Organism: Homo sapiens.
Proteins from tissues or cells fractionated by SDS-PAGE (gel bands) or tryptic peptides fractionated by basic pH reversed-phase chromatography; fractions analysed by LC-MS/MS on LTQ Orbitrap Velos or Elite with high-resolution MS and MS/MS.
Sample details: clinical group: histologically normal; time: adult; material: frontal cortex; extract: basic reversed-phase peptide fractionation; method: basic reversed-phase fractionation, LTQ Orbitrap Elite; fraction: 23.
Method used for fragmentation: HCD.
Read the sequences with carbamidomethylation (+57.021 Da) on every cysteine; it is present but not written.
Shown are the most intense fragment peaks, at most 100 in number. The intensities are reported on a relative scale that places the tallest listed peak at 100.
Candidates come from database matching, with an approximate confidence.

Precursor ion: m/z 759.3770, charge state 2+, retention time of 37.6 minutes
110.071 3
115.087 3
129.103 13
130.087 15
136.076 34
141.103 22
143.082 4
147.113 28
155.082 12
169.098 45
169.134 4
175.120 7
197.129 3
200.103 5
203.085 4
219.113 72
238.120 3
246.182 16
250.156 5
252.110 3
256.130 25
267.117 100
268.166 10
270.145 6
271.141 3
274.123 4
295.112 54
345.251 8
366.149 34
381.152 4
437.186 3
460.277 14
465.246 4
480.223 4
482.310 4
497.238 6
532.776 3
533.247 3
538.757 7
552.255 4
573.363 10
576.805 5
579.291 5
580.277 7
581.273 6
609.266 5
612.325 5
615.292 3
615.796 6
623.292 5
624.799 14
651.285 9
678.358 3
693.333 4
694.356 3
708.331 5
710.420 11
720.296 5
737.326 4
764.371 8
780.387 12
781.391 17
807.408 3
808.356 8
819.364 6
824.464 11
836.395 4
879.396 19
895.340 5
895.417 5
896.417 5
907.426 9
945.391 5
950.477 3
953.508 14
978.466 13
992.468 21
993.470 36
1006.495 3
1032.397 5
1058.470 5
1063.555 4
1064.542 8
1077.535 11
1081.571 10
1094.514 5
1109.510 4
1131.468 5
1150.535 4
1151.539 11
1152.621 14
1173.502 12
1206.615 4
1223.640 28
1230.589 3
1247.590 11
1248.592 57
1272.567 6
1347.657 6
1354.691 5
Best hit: YMAAQENHIDVVK
Match confidence: 0.99
Modified residues: none
Molecular formula: C66H104N18O21S
Theoretical neutral mass: 1516.7344 Da
Bonds covered: 12 of 12
Protein match: Ankyrin-2 (ANK2, Q01484)
Position in protein: 135-147
Protein's organism: Homo sapiens
Observed mass: 1516.739 Da
Fragment annotation:
147.113 y1 +K
246.182 y2 +V
345.251 y3 +V
460.277 y4 +D
573.363 y5 +I
710.420 y6 +H
824.464 y7 +N
953.508 y8 +E
1081.571 y9 +Q
576.805 y10++ +A
1223.640 y11 +A
612.325 y11++
1354.691 y12 +M
295.112 b2 +YM
366.149 b3 +A
437.186 b4 +A
945.391 b8
1058.470 b9 +I
1173.502 b10 +D
1272.567 b11 +V
129.103 y1-H2O
130.087 y1-NH3
1063.555 y9-H2O
1064.542 y9-NH3
532.776 y9-NH3++
1206.615 y11-NH3
267.117 a2
115.087 int. AA-CO
143.082 int. AA
200.103 int. AQ
203.085 int. MA
252.110 int. NH
271.141 int. AAQ
274.123 int. MAA
381.152 int. ENH
465.246 int. HIDV
480.223 int. NHID
110.071 immonium H
136.076 immonium Y
Likely interfering peptide: TSVVVHCSDGWDR, charge 2, m/z 759.34; its peaks: y1 175.120, y4 533.247, y7 895.340, y8 1032.397, y9 1131.468